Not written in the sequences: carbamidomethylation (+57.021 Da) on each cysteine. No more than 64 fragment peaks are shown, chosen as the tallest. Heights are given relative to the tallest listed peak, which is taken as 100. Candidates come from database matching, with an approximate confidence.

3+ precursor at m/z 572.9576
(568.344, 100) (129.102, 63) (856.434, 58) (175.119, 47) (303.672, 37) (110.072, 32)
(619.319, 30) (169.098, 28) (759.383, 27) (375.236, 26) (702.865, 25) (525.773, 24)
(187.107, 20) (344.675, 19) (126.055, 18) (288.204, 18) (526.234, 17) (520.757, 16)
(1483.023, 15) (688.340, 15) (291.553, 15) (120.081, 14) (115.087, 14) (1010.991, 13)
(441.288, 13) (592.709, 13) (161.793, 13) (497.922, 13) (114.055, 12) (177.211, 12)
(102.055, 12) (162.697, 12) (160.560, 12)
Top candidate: not identified

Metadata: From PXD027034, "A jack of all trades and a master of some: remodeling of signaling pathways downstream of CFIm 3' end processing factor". The sample was sourced from Homo sapiens. Sample details: material: cultured cells (cell line). Data acquired on Q Exactive HF.